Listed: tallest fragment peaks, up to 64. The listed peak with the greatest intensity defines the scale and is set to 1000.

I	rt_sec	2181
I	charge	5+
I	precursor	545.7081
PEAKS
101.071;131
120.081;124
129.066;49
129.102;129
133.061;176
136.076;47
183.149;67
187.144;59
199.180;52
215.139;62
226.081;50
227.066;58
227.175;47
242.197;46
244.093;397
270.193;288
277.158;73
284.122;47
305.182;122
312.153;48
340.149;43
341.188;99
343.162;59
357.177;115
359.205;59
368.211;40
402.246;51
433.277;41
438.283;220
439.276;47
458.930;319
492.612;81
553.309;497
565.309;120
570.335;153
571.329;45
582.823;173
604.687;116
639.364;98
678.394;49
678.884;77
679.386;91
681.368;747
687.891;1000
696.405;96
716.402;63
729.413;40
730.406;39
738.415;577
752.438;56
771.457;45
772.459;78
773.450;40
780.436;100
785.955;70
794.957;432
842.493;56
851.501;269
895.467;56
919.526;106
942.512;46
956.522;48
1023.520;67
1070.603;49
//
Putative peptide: RIPADQVDQLLTPIFDREAIKSAK (confidence 99%)
Chemical formula: C121H202N34O37
Error: +2.6 ppm
Matched intensity: 79%
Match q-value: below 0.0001
Measured neutral mass: 2723.504 Da
Assigned peaks: 101.071 Imm-Q | 120.081 Imm-F | 129.102 y1-H2O | 187.144 int(LT-CO) | 199.180 int(LL-CO) | 215.139 int(LT) | 227.175 int(LL) | 242.197 a2 | 244.093 int(DQ) | 270.193 b2 | 277.158 b5++ | 284.122 int(PAD) | 305.182 y3 | 341.188 b6++ | 343.162 int(DQV) | 357.177 int(DQL) | 433.277 y4 | 438.283 b4 | 458.930 y12+++ | 492.612 y13+++ | 553.309 b5 | 582.823 y10++ | 639.364 y11++ | 678.884 y12-H2O++ | 679.386 y12-H2O++ M+1 | 681.368 b6 | 687.891 y12++ | 729.413 y7-NH3 | 738.415 y13++ | 752.438 a7 | 780.436 b7 | 785.955 y14-H2O++ | 794.957 y14++ | 842.493 y15-H2O++ | 851.501 y15++ | 895.467 b8 | 1023.520 b9

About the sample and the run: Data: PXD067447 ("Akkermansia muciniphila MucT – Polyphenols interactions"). Sample source (organism): Akkermansia muciniphila ATCC BAA-835. Sample details: strain: MucT (ATCC BAA-835); material: cells; medium: basal medium; treatment: vehicle control; time: 21 h. The proteins had been digested by trypsin. Setup: Orbitrap Exploris 480, HCD.